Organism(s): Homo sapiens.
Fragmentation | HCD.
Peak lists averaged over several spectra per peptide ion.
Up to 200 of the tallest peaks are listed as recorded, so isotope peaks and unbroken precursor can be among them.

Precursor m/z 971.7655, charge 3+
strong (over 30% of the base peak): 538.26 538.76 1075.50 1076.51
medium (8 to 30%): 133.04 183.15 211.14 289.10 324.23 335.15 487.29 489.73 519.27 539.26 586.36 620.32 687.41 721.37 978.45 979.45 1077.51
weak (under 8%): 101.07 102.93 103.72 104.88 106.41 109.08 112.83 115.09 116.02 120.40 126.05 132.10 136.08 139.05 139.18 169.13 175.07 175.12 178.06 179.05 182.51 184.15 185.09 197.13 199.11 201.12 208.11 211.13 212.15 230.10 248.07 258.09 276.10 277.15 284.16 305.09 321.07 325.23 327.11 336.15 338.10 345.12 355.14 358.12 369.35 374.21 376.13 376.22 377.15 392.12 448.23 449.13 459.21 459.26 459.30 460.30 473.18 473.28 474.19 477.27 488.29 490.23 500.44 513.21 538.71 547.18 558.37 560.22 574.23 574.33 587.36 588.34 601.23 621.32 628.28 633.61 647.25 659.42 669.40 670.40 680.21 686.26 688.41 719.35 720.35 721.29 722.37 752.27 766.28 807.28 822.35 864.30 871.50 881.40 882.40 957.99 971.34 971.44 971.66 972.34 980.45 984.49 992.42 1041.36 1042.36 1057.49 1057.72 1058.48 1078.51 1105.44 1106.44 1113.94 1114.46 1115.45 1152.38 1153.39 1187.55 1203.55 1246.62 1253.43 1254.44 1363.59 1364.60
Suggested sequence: PIIYVTPSC[Carbamidomethyl]QSSGC[Carbamidomethyl]C[Carbamidomethyl]QPPC[Carbamidomethyl]TTALC[Carbamidomethyl]R, very high, 99%
Mods: carbamidomethylation on C9, carbamidomethylation on C14, carbamidomethylation on C15, carbamidomethylation on C19 and carbamidomethylation on C24
Chemical formula: C119H193N35O40S5
Intensity explained: 86%
Stretches of unproven order: P1-I2, P7-S8, C9-S11, S12-C14
Interpreted peaks: y9 (1075.50) | y9^2 (538.26) | y9 13C (1076.51) | y9^2 13C (538.76) | y8 (978.45) | b3 (324.23) | b4 (487.29) | b2 (211.14) | b5 (586.36) | b6 (687.41) | y9 13C2 (1077.51) | y9^2 13C2 (539.26) | a2 (183.15) | y2 (335.15) | y8^2 (489.73) | y6 (721.37) | C(cam) immonium (133.04) | y8 13C (979.45) | y4 (519.27) | int(C[Carbamidomethyl]Q) (289.10) | y5 (620.32) | y1 (175.12) | b6 13C (688.41) | y3 (448.23) | int(PSC[Carbamidomethyl]Q) (473.18) | a4 (459.30) | a5 (558.37) | b6-18 (669.40) | y8 13C2 (980.45) | b4 13C (488.29) | y8^2 13C (490.23) | y7 (881.40) | y10 (1203.55) | b3 13C (325.23) | int(PC[Carbamidomethyl]) (258.09) | int(SC[Carbamidomethyl]Q) (376.13) | int(IY) (277.15) | y11 (1363.59) | int(C[Carbamidomethyl]C[Carbamidomethyl]) (321.07) | int(PSC[Carbamidomethyl]QS) (560.22) | b5 13C (587.36) | Y immonium (136.08) | y6 13C (722.37) | y19^2 (1113.94) | int(PPC[Carbamidomethyl]) (355.14) | y9-17 (1058.48) | int(C[Carbamidomethyl]C[Carbamidomethyl]Q) (449.13) | y9 13C3 (1078.51) | a6 (659.42) | y9-18 (1057.49) | int(IYV) (376.22) | int(SC[Carbamidomethyl]Q-18) (358.12) | b6-18 13C (670.40) | y7 13C (882.40) | b8 (871.50) | Q immonium (101.07) | int(PSC[Carbamidomethyl]QSS) (647.25) | int(PSC[Carbamidomethyl]) (345.12) | y19^2 13C (1114.46) | y11 13C (1364.60) | b11 (1246.62) | a4 13C (460.30) | int(SGC[Carbamidomethyl]) (305.09) | int(PPC[Carbamidomethyl]TTA) (628.28) | int(SC[Carbamidomethyl]) (248.07) | int(IYVT) (477.27) | b2 13C (212.15) | y2 13C (336.15) | int(SSGC[Carbamidomethyl]) (392.12) | y19-17^2 (1105.44) | y5 13C (621.32) | int(PSC[Carbamidomethyl]-18) (327.11) | int(PSC[Carbamidomethyl]Q) 13C (474.19) | int(PC[Carbamidomethyl]-28) (230.10) | int(VT) (201.12) | a2 13C (184.15) | int(SS) (175.07) | int(PS) (185.09) | int(TP) (199.11)